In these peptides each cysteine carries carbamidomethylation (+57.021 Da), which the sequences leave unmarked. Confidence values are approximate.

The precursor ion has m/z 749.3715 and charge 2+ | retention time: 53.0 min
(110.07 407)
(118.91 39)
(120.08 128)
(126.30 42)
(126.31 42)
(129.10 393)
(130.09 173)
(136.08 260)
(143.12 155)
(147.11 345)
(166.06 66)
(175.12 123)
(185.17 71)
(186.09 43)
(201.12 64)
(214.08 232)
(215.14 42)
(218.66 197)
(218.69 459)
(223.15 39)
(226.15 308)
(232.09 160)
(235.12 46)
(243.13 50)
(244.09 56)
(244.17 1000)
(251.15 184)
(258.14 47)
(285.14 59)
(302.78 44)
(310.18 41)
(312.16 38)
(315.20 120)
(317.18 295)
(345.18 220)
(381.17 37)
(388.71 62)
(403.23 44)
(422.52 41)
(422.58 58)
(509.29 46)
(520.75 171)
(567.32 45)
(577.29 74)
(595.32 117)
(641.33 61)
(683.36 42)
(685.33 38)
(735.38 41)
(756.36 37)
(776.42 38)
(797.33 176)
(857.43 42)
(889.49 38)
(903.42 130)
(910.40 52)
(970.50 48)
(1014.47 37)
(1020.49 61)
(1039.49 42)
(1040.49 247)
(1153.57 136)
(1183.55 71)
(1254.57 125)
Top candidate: SSGIIHFN[Deamidated]YYAPK 99%
Mods: deamidation on N8
Elemental formula: C71H100N16O20
Calculated mass: 1496.7300 Da
Share of listed intensity explained: 70%
Cleavages seen: 10 of 12
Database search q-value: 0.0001
Protein match: RH19679p (COX7B, Q9VVG5)
Residues: 75-87
Organism: Drosophila melanogaster
Neutral mass: 1496.728 Da
Order taken from the database: S1-G3
Marked peaks: 244.17: y2, 110.07: immonium H, 129.10: y1-H2O, 147.11: y1, 226.15: y2-H2O, 317.18: a4, 136.08: immonium Y, 1040.49: y8, 214.08: b3-H2O, 345.18: b4, 251.15: int IH, 130.09: y1-NH3, 520.75: y8++, 232.09: b3, 1153.57: y9, 903.42: y7, 120.08: immonium F, 1254.57: b11, 315.20: y3, 595.32: b6, 577.29: y9++, 1183.55: b10, 1020.49: b9, 641.33: y5, 285.14: int HF, 258.14: int SGI, 567.32: a6, 857.43: b8, 223.15: int IH-CO, 756.36: y6

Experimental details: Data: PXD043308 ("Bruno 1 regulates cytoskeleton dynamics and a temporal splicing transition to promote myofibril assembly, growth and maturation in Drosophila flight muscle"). The specimen is from Drosophila melanogaster. Sample conditions: material: flight muscle. The digestion used trypsin. Peptides were fragmented with HCD and the spectra were recorded on Q Exactive HF.